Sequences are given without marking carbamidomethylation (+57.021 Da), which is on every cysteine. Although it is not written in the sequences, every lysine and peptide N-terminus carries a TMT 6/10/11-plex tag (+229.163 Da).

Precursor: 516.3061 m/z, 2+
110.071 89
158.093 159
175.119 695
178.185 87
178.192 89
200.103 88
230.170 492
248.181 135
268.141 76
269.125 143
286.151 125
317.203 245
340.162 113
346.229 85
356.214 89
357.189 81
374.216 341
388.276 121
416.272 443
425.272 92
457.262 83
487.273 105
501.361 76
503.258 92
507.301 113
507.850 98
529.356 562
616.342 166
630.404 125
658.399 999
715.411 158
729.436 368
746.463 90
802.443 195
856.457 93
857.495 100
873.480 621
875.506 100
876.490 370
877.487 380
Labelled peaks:
mz,ion
175.119,y1 +R
374.216,y3 +AQ
503.258,y4 +E
616.342,y5 +L
715.411,y6 +V
317.203,b1 +S
416.272,b2 +V
529.356,b3 +L
658.399,b4 +E
729.436,b5 +A
857.495,b6 +Q
158.093,y1-NH3
286.151,y2-NH3
357.189,y3-NH3
388.276,a2
501.361,a3
630.404,a4
507.301,precursor-H2O++
200.103,internal AQ
230.170,whole tag
Best hit: SVLEAQR (high, 99%)
Calculated mass: 1030.5974 Da
Precursor error: +0.2 ppm
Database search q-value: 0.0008
Observed mass: 1030.598 Da
Order not fixed by the main ion series: none

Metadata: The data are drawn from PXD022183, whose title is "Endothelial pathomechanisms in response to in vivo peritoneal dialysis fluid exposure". Sample species: Homo sapiens. Proteins were cut into peptides with trypsin. Instrument used: Q Exactive. Fragmentation used: HCD.